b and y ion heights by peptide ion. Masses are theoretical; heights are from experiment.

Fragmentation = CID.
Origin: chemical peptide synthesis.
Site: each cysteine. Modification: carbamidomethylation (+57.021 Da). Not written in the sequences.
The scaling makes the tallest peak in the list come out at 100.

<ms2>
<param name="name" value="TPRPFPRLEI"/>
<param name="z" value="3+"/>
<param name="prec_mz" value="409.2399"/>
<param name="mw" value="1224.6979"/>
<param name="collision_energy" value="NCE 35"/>
<MZ>132.102 178.108 199.108 226.634 261.145 300.169 314.195 348.695 355.209 374.229 387.729 426.746 436.255 452.262 483.288 514.306 530.330 547.809 562.832 599.330 627.382 774.451 871.504</MZ>
<I>6 1 1 3 1 13 12 1 2 1 1 7 1 1 6 7 3 100 36 7 24 1 1</I>
<annotation>"y1" "b3^2+" "b2" "b4^2+" "y2" "b5^2+" "y5^2+" "b6^2+" "b3" "y3" "y6^2+" "b7^2+" "y7^2+" "b4" "b8^2+" "y8^2+" "y4" "b9^2+" "y9^2+" "b5" "y5" "y6" "y7"</annotation>
</ms2>

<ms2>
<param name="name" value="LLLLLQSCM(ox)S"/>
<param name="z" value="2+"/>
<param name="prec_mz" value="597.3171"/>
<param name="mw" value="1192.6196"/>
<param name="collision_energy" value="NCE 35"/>
<MZ>227.175 253.085 340.259 413.116 453.344 500.148 566.428 628.207 694.486 741.291 781.518 854.375 941.549 967.459 1080.543 1088.584</MZ>
<I>3 4 5 7 8 10 100 5 4 5 2 2 2 1 2 2</I>
<annotation>"b2" "y2" "b3" "y3" "b4" "y4" "b5" "y5" "b6" "y6" "b7" "y7" "b8" "y8" "y9" "b9"</annotation>
</ms2>

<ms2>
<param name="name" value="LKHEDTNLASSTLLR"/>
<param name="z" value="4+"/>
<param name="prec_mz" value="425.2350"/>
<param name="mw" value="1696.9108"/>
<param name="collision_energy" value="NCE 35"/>
<MZ>127.087 144.605 170.101 175.119 190.126 201.147 208.443 242.126 242.186 251.671 254.648 280.140 288.203 295.187 312.161 317.835 338.703 341.514 374.222 379.245 401.287 430.764 433.218 470.912 476.248 486.251 502.335 508.288 508.607 511.767 538.309 555.283 589.367 598.799 623.315 649.323 660.344 676.399 705.865 747.436 762.407 1022.527</MZ>
<I>1 1 1 7 1 15 1 1 1 19 2 1 76 14 6 3 29 93 5 5 67 1 29 60 100 3 31 17 17 59 5 44 58 16 2 59 1 55 3 1 1 1</I>
<annotation>"b3^3+" "y2^2+" "b4^3+" "y1" "b3^2+" "y3^2+" "b5^3+" "b6^3+" "b2" "y4^2+" "b4^2+" "b7^3+" "y2" "y5^2+" "b5^2+" "b8^3+" "y6^2+" "b9^3+" "y7^2+" "b3" "y3" "y8^2+" "b12^3+" "b13^3+" "b8^2+" "y13^3+" "y4" "b4" "b14^3+" "b9^2+" "y10^2+" "b10^2+" "y5" "b11^2+" "b5" "b12^2+" "y12^2+" "y6" "b13^2+" "y7" "b14^2+" "b9"</annotation>
</ms2>

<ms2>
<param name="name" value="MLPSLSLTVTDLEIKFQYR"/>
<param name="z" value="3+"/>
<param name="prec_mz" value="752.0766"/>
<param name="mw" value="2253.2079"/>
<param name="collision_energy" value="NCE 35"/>
<MZ>245.132 307.158 338.182 342.185 371.206 429.217 466.241 492.269 542.301 548.811 606.325 613.309 629.333 656.848 706.383 741.404 742.417 756.906 813.448 821.460 843.464 854.488 856.965 894.994 913.507 942.533 957.023 983.531 1040.555 1043.581 1062.091 1096.615 1158.608 1211.642 1271.692 1312.690 1400.734 1512.806 1513.818</MZ>
<I>26 1 1 2 2 3 2 2 12 7 7 9 9 13 22 9 17 13 24 2 6 4 100 1 35 2 38 4 2 2 5 3 1 1 2 1 1 1 1</I>
<annotation>"b2" "y4^2+" "y2" "b3" "y5^2+" "b4" "y3" "y7^2+" "b5" "y8^2+" "y9^2+" "y4" "b6" "y10^2+" "y11^2+" "y5" "b7" "y12^2+" "y13^2+" "b15^2+" "b8" "y6" "y14^2+" "b16^2+" "y15^2+" "b9" "y16^2+" "y7" "b18^2+" "b10" "y18^2+" "y8" "b11" "y9" "b12" "y10" "b13" "y12" "b14"</annotation>
</ms2>

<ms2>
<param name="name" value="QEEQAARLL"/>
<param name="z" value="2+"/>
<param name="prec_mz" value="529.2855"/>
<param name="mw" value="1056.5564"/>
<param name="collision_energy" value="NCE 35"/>
<MZ>245.186 258.108 272.184 336.214 387.151 401.287 407.196 463.738 465.256 472.324 515.210 543.361 586.247 657.284 671.420 800.462 813.385 926.469 929.505</MZ>
<I>25 19 1 4 13 89 17 71 1 100 4 71 5 7 21 28 15 2 1</I>
<annotation>"y2" "b2" "y5^2+" "y6^2+" "b3" "y3" "b7^2+" "b8^2+" "y8^2+" "y4" "b4" "y5" "b5" "b6" "y6" "y7" "b7" "b8" "y8"</annotation>
</ms2>

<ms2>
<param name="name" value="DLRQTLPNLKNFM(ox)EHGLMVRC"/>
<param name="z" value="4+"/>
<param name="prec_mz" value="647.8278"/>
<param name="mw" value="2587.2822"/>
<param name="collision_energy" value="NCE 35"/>
<MZ>179.048 193.113 229.118 257.143 283.133 291.479 334.493 335.150 364.208 368.186 383.505 385.219 412.735 432.528 434.218 436.715 470.542 501.236 513.241 513.278 526.298 529.949 550.935 565.258 572.963 588.950 590.346 614.326 621.301 637.656 647.367 648.288 675.351 678.343 692.678 705.310 719.031 720.902 727.410 735.364 735.364 752.054 769.357 787.398 794.419 824.462 825.899 872.423 882.921 927.470 931.447 938.505 1001.466 1012.523 1038.513 1051.589 1102.542 1127.577 1148.501 1179.684 1180.593 1205.628 1237.135 1293.727 1295.569 1409.612 1537.707</MZ>
<I>1 1 3 1 2 2 2 4 4 6 3 8 5 3 5 10 21 7 8 8 9 6 30 23 9 13 23 32 100 12 1 1 8 11 5 30 9 13 41 40 40 19 27 12 15 9 16 13 27 32 20 9 3 3 2 9 1 1 3 1 1 1 1 1 1 1 1</I>
<annotation>"y1" "b3^2+" "b2" "b4^2+" "y4^2+" "y7^3+" "y8^3+" "y2" "b6^2+" "y6^2+" "y9^3+" "b3" "b7^2+" "y10^3+" "y3" "y7^2+" "y11^3+" "y8^2+" "y12^3+" "b4" "b9^2+" "b13^3+" "y13^3+" "y4" "b14^3+" "y14^3+" "b10^2+" "b5" "y15^3+" "b16^3+" "b11^2+" "y10^2+" "b17^3+" "y5" "y17^3+" "y11^2+" "b18^3+" "b12^2+" "b6" "y18^3+" "y6" "b19^3+" "y12^2+" "y19^3+" "b13^2+" "b7" "y13^2+" "y7" "y14^2+" "b15^2+" "y15^2+" "b8" "y8" "b17^2+" "y17^2+" "b9" "y18^2+" "b19^2+" "y9" "b10" "y19^2+" "b20^2+" "y20^2+" "b11" "y10" "y11" "y12"</annotation>
</ms2>

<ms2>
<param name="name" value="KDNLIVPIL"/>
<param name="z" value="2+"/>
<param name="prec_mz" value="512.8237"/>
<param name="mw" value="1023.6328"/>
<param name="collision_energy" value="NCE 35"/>
<MZ>244.129 245.186 342.208 342.239 358.172 390.734 441.307 447.276 471.256 554.391 584.340 667.475 683.409 780.461 781.518 893.545 896.545</MZ>
<I>1 1 78 78 1 19 37 15 2 1 38 1 100 2 1 23 1</I>
<annotation>"b2" "y2" "b6^2+" "y3" "b3" "b7^2+" "y4" "b8^2+" "b4" "y5" "b5" "y6" "b6" "b7" "y7" "b8" "y8"</annotation>
</ms2>

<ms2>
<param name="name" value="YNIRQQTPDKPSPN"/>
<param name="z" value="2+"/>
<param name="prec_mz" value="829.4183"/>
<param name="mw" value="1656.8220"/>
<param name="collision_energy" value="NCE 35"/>
<MZ>230.114 278.114 317.146 391.198 414.198 428.214 452.735 492.243 501.262 542.293 547.299 558.775 622.823 634.323 657.320 671.349 675.357 690.865 714.865 747.887 754.373 763.392 803.416 855.421 904.464 983.479 1001.516 1111.538 1116.543 1244.638 1267.639 1341.691 1380.723 1428.723 1494.766</MZ>
<I>1 3 3 1 19 2 1 1 1 35 12 1 5 4 3 11 8 6 18 3 45 11 23 8 96 1 1 2 100 97 2 1 1 3 1</I>
<annotation>"y2" "b2" "y3" "b3" "y4" "y8^2+" "b7^2+" "y9^2+" "b8^2+" "y5" "b4" "b9^2+" "b10^2+" "y11^2+" "y6" "b11^2+" "b5" "y12^2+" "b12^2+" "y13^2+" "y7" "b13^2+" "b6" "y8" "b7" "y9" "b8" "y10" "b9" "b10" "y11" "b11" "y12" "b12" "y13"</annotation>
</ms2>

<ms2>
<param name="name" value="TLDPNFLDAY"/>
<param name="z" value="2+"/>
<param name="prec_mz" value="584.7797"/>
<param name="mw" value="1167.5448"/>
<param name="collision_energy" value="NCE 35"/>
<MZ>182.081 215.139 253.118 330.166 368.145 427.219 481.229 541.262 628.298 688.330 742.341 801.414 839.393 916.441 954.420 987.478</MZ>
<I>31 2 15 19 17 3 75 18 11 100 3 45 30 24 4 57</I>
<annotation>"y1" "b2" "y2" "b3" "y3" "b4" "y4" "b5" "y5" "b6" "y6" "b7" "y7" "b8" "y8" "b9"</annotation>
</ms2>

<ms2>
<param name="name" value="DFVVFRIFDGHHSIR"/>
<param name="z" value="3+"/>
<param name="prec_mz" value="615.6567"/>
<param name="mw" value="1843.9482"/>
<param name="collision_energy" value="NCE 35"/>
<MZ>175.119 256.651 263.103 288.203 325.180 353.691 362.171 375.235 382.708 411.204 439.250 461.239 512.294 541.281 570.298 608.308 649.353 667.338 692.865 706.374 735.867 742.399 764.409 779.383 791.934 821.401 835.926 865.468 877.493 968.470 1024.562 1081.554 1139.588 1196.610 1237.655 1333.669</MZ>
<I>4 4 16 3 4 50 13 13 1 3 5 4 29 11 10 7 2 11 42 11 7 100 4 6 87 10 8 2 8 4 3 1 35 4 1 2</I>
<annotation>"y1" "y4^2+" "b2" "y2" "y5^2+" "y6^2+" "b3" "y3" "b6^2+" "y7^2+" "b7^2+" "b4" "y4" "y9^2+" "b9^2+" "b5" "y5" "b11^2+" "y11^2+" "y6" "b12^2+" "y12^2+" "b6" "b13^2+" "y13^2+" "y7" "b14^2+" "y14^2+" "b7" "y8" "b8" "y9" "b9" "b10" "y10" "b11"</annotation>
</ms2>

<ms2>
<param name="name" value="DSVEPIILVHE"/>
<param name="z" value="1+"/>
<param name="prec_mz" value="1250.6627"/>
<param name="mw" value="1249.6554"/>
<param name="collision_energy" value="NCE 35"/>
<MZ>384.188 431.177 497.272 528.230 610.356 641.314 723.440 754.398 820.493 867.482 949.535 966.551 1048.604 1103.609 1135.636</MZ>
<I>5 2 17 3 18 7 1 21 59 46 11 59 4 100 55</I>
<annotation>"y3" "b4" "y4" "b5" "y5" "b6" "y6" "b7" "y7" "b8" "y8" "b9" "y9" "b10" "y10"</annotation>
</ms2>

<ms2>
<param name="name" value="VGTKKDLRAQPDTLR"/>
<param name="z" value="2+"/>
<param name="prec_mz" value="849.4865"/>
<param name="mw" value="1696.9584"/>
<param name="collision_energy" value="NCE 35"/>
<MZ>288.203 386.240 389.251 478.767 485.296 514.335 535.309 601.330 629.362 720.918 729.389 742.446 762.431 771.442 800.426 898.547 956.527 969.584 1069.611 1097.643 1184.638 1309.722 1410.770 1523.854 1541.876</MZ>
<I>2 2 62 1 1 8 88 22 28 7 8 7 15 10 35 10 2 2 58 21 8 100 1 10 5</I>
<annotation>"y2" "b4" "y3" "y8^2+" "b9^2+" "b5" "y9^2+" "y5" "b6" "y12^2+" "y6" "b7" "b14^2+" "y13^2+" "y7" "b8" "y8" "b9" "y9" "b10" "y10" "b12" "b13" "b14" "y13"</annotation>
</ms2>

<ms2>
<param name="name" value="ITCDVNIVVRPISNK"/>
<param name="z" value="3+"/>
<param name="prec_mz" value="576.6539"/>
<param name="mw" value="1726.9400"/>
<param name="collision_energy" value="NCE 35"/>
<MZ>215.139 231.140 261.156 348.188 375.170 407.251 456.785 461.272 490.197 513.327 558.325 570.348 589.265 619.883 634.345 677.396 690.887 703.308 714.426 734.403 757.411 807.935 813.494 816.392 912.562 915.460 1014.529 1025.647</MZ>
<I>5 1 1 1 1 1 2 1 1 2 6 19 1 4 1 15 1 1 1 1 100 23 7 1 1 1 1 1</I>
<annotation>"b2" "y4^2+" "y2" "y3" "b3" "y7^2+" "y8^2+" "y4" "b4" "y9^2+" "y5" "y10^2+" "b5" "y11^2+" "b11^2+" "y12^2+" "b12^2+" "b6" "y6" "b13^2+" "y13^2+" "y14^2+" "y7" "b7" "y8" "b8" "b9" "y9"</annotation>
</ms2>